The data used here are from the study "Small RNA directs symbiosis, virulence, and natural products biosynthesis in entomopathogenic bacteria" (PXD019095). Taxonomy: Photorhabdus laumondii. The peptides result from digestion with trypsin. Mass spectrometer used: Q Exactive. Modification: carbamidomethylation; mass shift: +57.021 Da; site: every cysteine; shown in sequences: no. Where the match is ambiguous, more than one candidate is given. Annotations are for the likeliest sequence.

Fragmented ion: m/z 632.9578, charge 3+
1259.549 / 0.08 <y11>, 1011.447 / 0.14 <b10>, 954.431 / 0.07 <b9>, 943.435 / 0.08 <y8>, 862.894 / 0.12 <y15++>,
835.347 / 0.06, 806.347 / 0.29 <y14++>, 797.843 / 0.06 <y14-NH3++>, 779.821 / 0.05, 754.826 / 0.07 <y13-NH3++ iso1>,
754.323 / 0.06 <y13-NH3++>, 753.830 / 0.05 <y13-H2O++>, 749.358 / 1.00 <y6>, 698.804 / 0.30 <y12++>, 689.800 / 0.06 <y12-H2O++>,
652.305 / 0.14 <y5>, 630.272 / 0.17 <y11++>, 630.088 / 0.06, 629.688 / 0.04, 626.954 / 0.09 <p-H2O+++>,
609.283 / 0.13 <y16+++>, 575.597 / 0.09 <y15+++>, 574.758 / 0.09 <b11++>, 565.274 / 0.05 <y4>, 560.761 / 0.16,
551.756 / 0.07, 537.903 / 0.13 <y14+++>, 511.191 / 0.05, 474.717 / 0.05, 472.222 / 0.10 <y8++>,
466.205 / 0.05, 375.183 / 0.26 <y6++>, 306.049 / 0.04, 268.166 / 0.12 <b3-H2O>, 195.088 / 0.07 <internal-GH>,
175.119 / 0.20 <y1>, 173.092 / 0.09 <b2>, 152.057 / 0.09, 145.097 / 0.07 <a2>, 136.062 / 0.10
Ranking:
1) ATISQHSNDGHPSQFDR (99%)
Formula: C78H117N27O29
Share of listed intensity explained: 84%
Protein match: Toxin (GPY51_03385, A0A6L9JFX0)
Observed mass: 1895.852 Da